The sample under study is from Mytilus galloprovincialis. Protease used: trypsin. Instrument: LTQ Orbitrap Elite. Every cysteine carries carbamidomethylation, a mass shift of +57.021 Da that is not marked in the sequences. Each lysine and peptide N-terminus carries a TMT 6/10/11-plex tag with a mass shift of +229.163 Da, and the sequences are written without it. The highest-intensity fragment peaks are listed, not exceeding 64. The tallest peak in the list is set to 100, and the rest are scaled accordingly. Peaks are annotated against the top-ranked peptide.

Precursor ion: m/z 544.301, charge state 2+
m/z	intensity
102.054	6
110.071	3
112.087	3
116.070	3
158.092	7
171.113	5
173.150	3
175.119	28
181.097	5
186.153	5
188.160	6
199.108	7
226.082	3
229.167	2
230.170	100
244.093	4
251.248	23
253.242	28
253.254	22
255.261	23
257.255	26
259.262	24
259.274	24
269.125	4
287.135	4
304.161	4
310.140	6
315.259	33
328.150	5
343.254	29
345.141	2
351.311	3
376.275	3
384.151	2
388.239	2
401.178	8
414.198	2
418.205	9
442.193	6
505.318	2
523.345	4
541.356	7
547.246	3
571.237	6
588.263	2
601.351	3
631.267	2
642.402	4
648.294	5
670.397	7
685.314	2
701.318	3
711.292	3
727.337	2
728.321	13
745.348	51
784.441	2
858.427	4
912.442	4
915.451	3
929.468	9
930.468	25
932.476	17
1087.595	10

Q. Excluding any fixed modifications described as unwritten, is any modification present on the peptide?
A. Nope.

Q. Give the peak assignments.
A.
- 175.119: y1 +R
- 304.161: y2 +E
- 418.205: y3 +N
- 547.246: y4 +E
- 648.294: y5 +T
- 745.348: y6 +P
- 343.254: b1 +I
- 541.356: b3 +PT
- 670.397: b4 +E
- 784.441: b5 +N
- 158.092: y1-NH3
- 287.135: y2-NH3
- 401.178: y3-NH3
- 631.267: y5-NH3
- 727.337: y6-H2O
- 728.321: y6-NH3
- 523.345: b3-H2O
- 315.259: a1
- 642.402: a4
- 1087.595: prec
- 310.140: int. PTE-H2O
- 328.150: int. PTE
- 345.141: int. TEN
- 442.193: int. PTEN
- 571.237: int. PTENE
- 102.054: imm. E
- 112.087: imm. R-NH3
- 230.170: tag ion

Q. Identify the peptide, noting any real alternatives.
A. IPTENER (confidence 0.99)

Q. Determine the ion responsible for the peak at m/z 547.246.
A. The identity of the m/z 547.246 peak is y4: the last 4 residues (ENER), charge 1+.

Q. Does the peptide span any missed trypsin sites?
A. Missed sites: 0.

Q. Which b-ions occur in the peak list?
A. b1, b3, b4 and b5.